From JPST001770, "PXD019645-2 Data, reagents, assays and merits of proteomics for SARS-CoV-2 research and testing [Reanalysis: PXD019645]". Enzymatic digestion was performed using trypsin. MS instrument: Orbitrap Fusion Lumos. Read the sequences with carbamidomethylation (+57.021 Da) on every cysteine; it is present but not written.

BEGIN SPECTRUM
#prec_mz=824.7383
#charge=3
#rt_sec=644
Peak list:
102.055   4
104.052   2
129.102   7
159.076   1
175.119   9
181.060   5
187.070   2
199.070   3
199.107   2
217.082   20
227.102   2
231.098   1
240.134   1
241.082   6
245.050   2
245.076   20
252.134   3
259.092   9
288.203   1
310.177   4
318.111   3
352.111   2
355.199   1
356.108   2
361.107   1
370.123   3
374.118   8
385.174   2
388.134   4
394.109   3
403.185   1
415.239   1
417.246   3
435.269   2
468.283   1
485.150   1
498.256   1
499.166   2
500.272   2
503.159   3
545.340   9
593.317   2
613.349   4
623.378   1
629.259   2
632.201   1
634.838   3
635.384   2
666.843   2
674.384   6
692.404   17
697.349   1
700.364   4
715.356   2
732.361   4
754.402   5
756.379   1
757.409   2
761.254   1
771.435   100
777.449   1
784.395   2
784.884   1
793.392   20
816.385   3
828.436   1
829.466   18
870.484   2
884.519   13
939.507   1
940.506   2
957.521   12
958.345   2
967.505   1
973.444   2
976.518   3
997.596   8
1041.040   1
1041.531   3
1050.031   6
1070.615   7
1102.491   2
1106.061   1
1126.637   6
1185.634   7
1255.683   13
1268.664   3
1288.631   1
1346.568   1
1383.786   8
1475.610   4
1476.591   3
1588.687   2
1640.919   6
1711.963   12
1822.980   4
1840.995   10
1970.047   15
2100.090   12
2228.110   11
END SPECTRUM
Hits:
1) DEEEEEASGLKEELIPEKLER, very strong, 99%
Modifications: none | Elemental formula: C104H170N26O43 | Calculated monoisotopic mass: 2471.1915 Da | Matched intensity: 68% | Bond coverage: 17 of 20 | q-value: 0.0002 | Neutral mass: 2471.193 Da | Order not fixed by the main ion series: D1-E2, G9-L10, L19-E20
Ions assigned: {"102.055": "immonium E", "159.076": "internal AS", "175.119": "y1", "199.107": "internal PE-28", "217.082": "a2", "227.102": "internal PE", "231.098": "internal EE-28", "241.082": "internal EE-18", "245.076": "b2", "259.092": "internal EE", "355.199": "internal PEK", "356.108": "b3-18", "370.123": "internal EEE-18", "374.118": "b3", "388.134": "internal EEE", "417.246": "y3", "468.283": "internal IPEK", "485.150": "b4-18", "500.272": "internal LKEE", "503.159": "b4", "545.340": "y4", "632.201": "b5", "674.384": "y5", "692.404": "y11(2+)", "700.364": "y18(3+)", "754.402": "y6-17", "761.254": "b6", "771.435": "y6", "777.449": "y13(2+)", "884.519": "y7", "958.345": "b9-18", "976.518": "y17-18(2+)", "997.596": "y8", "1041.040": "y18-18(2+)", "1041.531": "y18-17(2+)", "1050.031": "y18(2+)", "1106.061": "y19-17(2+)", "1126.637": "y9", "1255.683": "y10", "1346.568": "b12", "1383.786": "y11", "1475.610": "b13", "1588.687": "b14", "1640.919": "y14", "1711.963": "y15", "1822.980": "y16-18", "1840.995": "y16", "1970.047": "y17", "2228.110": "y19"}